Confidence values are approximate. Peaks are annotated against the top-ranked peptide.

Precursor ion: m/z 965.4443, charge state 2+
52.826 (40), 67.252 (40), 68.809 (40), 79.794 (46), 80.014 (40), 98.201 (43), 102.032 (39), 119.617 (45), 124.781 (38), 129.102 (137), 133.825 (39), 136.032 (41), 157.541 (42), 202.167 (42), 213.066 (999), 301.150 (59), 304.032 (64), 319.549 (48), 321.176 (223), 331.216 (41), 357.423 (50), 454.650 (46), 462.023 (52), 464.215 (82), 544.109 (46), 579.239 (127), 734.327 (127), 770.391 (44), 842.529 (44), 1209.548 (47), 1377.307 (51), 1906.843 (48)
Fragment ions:
ion	m/z
y1-H2O	129.102
b3	301.150
y3	321.176
b4	464.215
b5	579.239
y7	734.327
Putative IDs:
1) DGKYDLDFKNPNSDSSK (90%)
Modifications: none; Bond coverage: 5 of 16; Protein match: phosphopyruvate hydratase (CNAG_03072, J9VGV0); Organism: Cryptococcus neoformans; Neutral mass: 1928.874 Da

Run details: The sample under study is from Cryptococcus neoformans VNI. Cells were broken by bead beating in lysis buffer and the cytoplasmic extract was cleaned on a concentrator gel. Proteins were reduced, alkylated and digested in-gel with trypsin. Label-free nanoLC-MS/MS was run on an EASY-nLC1000 with a Q Exactive HF. Recorded for this sample: strain: clinical isolate 2807 (VNI); material: cytoplasmic protein extract of yeast cells; medium: minimal medium. The protease used was trypsin. Run on Q Exactive HF.